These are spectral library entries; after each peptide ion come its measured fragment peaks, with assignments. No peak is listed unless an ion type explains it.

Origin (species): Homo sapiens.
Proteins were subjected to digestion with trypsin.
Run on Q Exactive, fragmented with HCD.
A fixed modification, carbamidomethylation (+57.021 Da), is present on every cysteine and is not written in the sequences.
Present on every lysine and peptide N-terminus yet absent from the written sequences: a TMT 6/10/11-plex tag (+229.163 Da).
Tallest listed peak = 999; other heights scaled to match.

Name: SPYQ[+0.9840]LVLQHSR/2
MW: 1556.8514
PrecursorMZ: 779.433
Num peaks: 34
101.071 55 Imm-Q
110.072 532 Imm-H
112.087 36 Imm-R-NH3
136.076 33 Imm-Y
158.092 44 y1-NH3
175.119 249 y1
225.098 48 internal HS
230.170 999 tag ion
233.128 68 internal PY-CO
261.123 52 internal PY
262.151 66 y2
289.207 346 a1
317.202 390 b1
382.183 80 y3-NH3
390.165 97 internal PYQ[+0.9840]
399.210 53 y3
503.250 66 internal PYQ[+0.9840]L
527.271 36 y4
549.323 41 a3
602.318 30 internal PYQ[+0.9840]LV
622.339 49 y5-H2O
640.350 62 y5
678.367 30 a4
706.360 150 b4
739.420 56 y6
770.428 42 p-H2O++
770.924 45 p-NH3++
819.444 131 b5
852.504 88 y7
918.514 96 b6
981.545 53 y8
1031.596 60 b7
1159.655 44 b8
1241.663 187 y10
Est. probability: 0.99

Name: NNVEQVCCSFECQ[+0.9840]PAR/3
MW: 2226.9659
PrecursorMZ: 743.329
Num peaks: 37
101.071 276 Imm-Q
102.055 290 Imm-E
120.081 322 Imm-F
133.043 678 Imm-C(cam)
141.102 64 internal PA-CO
158.092 80 y1-NH3
169.097 134 internal PA
175.119 459 y1
207.113 130 internal SF-CO
229.129 75 y2-NH3
230.170 200 tag ion
235.108 51 internal SF
240.098 174 internal EQ-H2O
258.108 108 internal EQ
260.106 60 internal VC
277.118 58 internal FE
290.080 82 internal EC
321.068 93 internal CC
326.182 303 y3-NH3
343.209 775 y3
408.100 52 internal CCS
430.260 93 a2
458.255 834 b2
472.251 131 y4
529.329 260 a3
557.324 726 b3
632.281 398 y5
658.372 98 a4
686.366 797 b4
761.324 258 y6
786.430 149 a5
814.424 999 b5
908.392 183 y7
913.492 223 b6
995.424 272 y8
1155.455 170 y9
1315.485 100 y10
Est. probability: 0.99

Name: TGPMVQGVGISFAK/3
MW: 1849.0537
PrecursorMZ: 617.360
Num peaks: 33
101.071 222 Imm-Q
120.081 501 Imm-F
143.118 196 internal GI-CO
157.097 89 internal GV
158.092 67 internal QG-CO
171.113 67 internal GI
173.128 35 internal IS-CO
186.087 136 internal QG
201.123 60 internal IS
207.113 171 internal SF-CO
214.118 59 internal GVG
228.134 121 internal VQ
230.170 999 tag ion
235.108 52 internal SF
240.134 88 internal GIS-H2O
258.144 70 internal GIS
285.155 77 internal VQG
331.218 84 b1
376.275 751 y1
388.239 201 b2
447.312 721 y2
594.381 367 y3
663.405 35 y4-H2O
681.412 593 y4
687.406 207 a5
715.400 417 b5
794.496 53 y5
843.458 180 b6
851.518 182 y6
900.480 358 b7
971.554 52 a8
999.548 62 b8
1056.569 139 b9
Est. probability: 0.99

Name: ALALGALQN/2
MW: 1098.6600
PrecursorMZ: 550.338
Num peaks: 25
101.071 224 Imm-Q
133.061 192 y1
157.134 47 internal LA-CO
185.128 23 internal LA
230.170 131 tag ion
242.150 173 internal LQ
243.109 330 y2-H2O
244.093 190 y2-NH3
261.119 68 y2
273.212 57 a1
301.207 236 b1
313.187 15 internal ALQ
357.176 22 y3-NH3
386.296 54 a2
414.291 341 b2
457.334 61 a3
485.328 557 b3
570.417 32 a4
598.412 251 b4
627.439 16 a5
655.433 999 b5
698.476 151 a6
726.470 574 b6
811.559 16 a7
839.551 31 b7
Est. probability: 0.99